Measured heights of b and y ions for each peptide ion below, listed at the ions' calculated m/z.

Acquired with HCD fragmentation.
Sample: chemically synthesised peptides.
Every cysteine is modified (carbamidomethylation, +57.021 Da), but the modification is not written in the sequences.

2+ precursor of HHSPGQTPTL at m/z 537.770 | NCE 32
peak 943.438 / 3 = b9
peak 745.338 / 56 = b7
peak 713.383 / 4 = y7
peak 644.290 / 33 = b6
peak 516.231 / 7 = b5
peak 472.223 / 6 = b9^2
peak 459.210 / 1 = b4
peak 431.250 / 15 = y4
peak 421.699 / 7 = b8^2
peak 373.172 / 19 = b7^2
peak 362.157 / 38 = b3
peak 330.202 / 100 = y3
peak 322.649 / 17 = b6^2
peak 275.125 / 54 = b2
peak 258.619 / 1 = b5^2
peak 233.150 / 29 = y2
peak 132.102 / 5 = y1

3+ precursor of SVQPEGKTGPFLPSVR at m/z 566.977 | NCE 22
peak 756.912 / 9 = y14^2
peak 692.883 / 100 = y13^2
peak 644.356 / 1 = y12^2
peak 579.835 / 3 = y11^2
peak 571.356 / 1 = y5
peak 458.272 / 11 = y4
peak 412.219 / 1 = b4
peak 408.242 / 1 = y7^2
peak 315.166 / 20 = b3
peak 229.640 / 3 = y4^2
peak 187.108 / 11 = b2

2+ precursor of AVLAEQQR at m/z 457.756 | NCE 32
peak 843.468 / 3 = y7
peak 744.400 / 100 = y6
peak 631.316 / 96 = y5
peak 560.279 / 46 = y4
peak 431.236 / 17 = y3
peak 372.704 / 3 = y6^2
peak 303.178 / 6 = y2
peak 284.197 / 8 = b3
peak 175.119 / 23 = y1
peak 171.113 / 35 = b2

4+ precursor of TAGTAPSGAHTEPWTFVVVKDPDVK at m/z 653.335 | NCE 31
peak 1529.836 / 1 = y13
peak 1246.704 / 3 = y11
peak 1145.656 / 8 = y10
peak 1105.068 / 8 = y20^2
peak 1081.491 / 2 = b12
peak 1056.542 / 2 = y19^2
peak 1013.026 / 3 = y18^2
peak 998.588 / 13 = y9
peak 948.996 / 4 = y16^2
peak 899.520 / 30 = y8
peak 880.467 / 4 = y15^2
peak 813.417 / 12 = y23^3
peak 800.451 / 29 = y7
peak 794.409 / 3 = y22^3
peak 765.422 / 9 = y13^2
peak 760.727 / 7 = y21^3
peak 737.048 / 23 = y20^3
peak 733.339 / 3 = b15^2
peak 718.360 / 2 = b21^3
peak 704.697 / 2 = y19^3
peak 701.383 / 22 = y6
peak 682.815 / 2 = b14^2
peak 643.305 / 2 = b8
peak 623.856 / 3 = y11^2
peak 573.288 / 13 = y5
peak 510.617 / 1 = y13^3
peak 499.798 / 6 = y9^2
peak 499.251 / 1 = b6
peak 458.261 / 100 = y4
peak 450.263 / 8 = y8^2
peak 402.198 / 5 = b5
peak 400.729 / 5 = y7^2
peak 361.208 / 2 = y3
peak 351.195 / 2 = y6^2
peak 331.161 / 9 = b4
peak 246.181 / 99 = y2
peak 230.114 / 26 = b3
peak 173.092 / 83 = b2
peak 147.113 / 30 = y1

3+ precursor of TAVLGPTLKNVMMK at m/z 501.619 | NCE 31
peak 1118.606 / 18 = y10
peak 1061.585 / 6 = y9
peak 964.532 / 8 = y8
peak 863.484 / 8 = y7
peak 750.400 / 14 = y6
peak 701.401 / 8 = y13^2
peak 665.883 / 49 = y12^2
peak 622.305 / 11 = y5
peak 616.349 / 77 = y11^2
peak 559.807 / 100 = y10^2
peak 531.296 / 39 = y9^2
peak 508.262 / 3 = y4
peak 482.770 / 1 = y8^2
peak 432.246 / 1 = y7^2
peak 409.194 / 8 = y3
peak 278.153 / 18 = y2
peak 272.160 / 18 = b3
peak 173.092 / 77 = b2
peak 147.113 / 27 = y1